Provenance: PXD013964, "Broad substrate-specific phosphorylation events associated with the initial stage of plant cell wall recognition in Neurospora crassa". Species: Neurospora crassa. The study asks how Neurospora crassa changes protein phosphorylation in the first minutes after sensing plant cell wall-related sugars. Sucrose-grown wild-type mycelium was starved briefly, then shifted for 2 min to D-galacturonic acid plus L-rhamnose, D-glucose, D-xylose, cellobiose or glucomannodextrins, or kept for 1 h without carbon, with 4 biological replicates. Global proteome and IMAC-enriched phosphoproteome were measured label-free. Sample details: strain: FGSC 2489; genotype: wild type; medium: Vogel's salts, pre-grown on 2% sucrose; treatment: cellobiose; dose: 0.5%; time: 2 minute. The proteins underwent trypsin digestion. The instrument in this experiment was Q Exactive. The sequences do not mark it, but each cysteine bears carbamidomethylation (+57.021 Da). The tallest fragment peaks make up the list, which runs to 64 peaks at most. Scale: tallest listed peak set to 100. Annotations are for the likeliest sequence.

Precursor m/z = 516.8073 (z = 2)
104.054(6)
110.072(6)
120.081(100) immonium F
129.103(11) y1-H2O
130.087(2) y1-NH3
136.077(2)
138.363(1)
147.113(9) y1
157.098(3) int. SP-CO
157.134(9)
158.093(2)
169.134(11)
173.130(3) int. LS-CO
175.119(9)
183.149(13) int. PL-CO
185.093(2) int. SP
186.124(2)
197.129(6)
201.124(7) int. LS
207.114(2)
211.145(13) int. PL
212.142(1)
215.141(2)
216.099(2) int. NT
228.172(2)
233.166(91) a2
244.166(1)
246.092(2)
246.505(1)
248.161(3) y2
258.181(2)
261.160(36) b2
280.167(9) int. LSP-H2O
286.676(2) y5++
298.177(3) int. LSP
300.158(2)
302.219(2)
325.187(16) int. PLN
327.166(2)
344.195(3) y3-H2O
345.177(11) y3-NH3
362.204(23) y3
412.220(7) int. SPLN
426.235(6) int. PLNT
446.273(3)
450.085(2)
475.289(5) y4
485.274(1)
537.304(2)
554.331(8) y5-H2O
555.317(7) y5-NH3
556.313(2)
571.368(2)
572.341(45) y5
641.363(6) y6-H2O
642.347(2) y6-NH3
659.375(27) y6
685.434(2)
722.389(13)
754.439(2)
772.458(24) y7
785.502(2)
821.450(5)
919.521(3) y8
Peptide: LFLSPLNTK (99%)
Chemical formula: C49H81N11O13
Error: -1.4 ppm
Protein match: S-adenosyl-L-methionine-dependent methyltransferase (NCU04910, Q7S3V7)
Protein positions: 119-127
Precursor neutral mass: 1031.600 Da
Residues the ladder does not order: none